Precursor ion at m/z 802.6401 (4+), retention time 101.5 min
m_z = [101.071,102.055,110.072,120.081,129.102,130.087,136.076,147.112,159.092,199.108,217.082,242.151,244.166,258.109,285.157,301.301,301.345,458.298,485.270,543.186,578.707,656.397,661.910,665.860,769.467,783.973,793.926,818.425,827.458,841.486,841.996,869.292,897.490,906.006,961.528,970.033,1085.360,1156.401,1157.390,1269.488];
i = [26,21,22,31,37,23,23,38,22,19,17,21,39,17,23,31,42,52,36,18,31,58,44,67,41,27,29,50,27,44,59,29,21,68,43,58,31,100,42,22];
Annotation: [(101.071, "immonium Q"), (102.055, "immonium E"), (110.072, "immonium H"), (129.102, "y(1)-H2O"), (130.087, "y(1)-NH3"), (147.112, "y(1)"), (199.108, "internal PT"), (217.082, "internal ES"), (242.151, "internal LQ"), (258.109, "internal QE"), (285.157, "internal LGN"), (458.298, "y(4)"), (543.186, "b(9)++"), (578.707, "b(10)++"), (656.397, "y(6)"), (661.910, "y(12)++"), (783.973, "y(14)++"), (841.486, "y(15)++"), (869.292, "b(7)"), (897.490, "y(16)-NH3++"), (906.006, "y(16)++"), (961.528, "y(17)-NH3++"), (970.033, "y(17)++"), (1085.360, "b(9)"), (1156.401, "b(10)"), (1269.488, "b(11)")]
Ranked matches:
1. DDENHEESEALQEDMLGNRLLLPTPTIK [90%]
Molecular formula: C135H219N37O51S; Theoretical neutral mass: 3206.5401 Da; Precursor mass error: -2.8 ppm; Intensity explained: 63%; Neutral mass: 3206.531 Da

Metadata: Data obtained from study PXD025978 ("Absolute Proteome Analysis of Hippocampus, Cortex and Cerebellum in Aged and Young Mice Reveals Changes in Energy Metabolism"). The sample comes from Mus musculus. Recorded for this sample: strain: C57BL/10J; extract: SDS lysate, MED FASP LysC and trypsin digest. Digestion enzyme: trypsin. Precursors were fragmented using HCD; instrument: Q Exactive HF.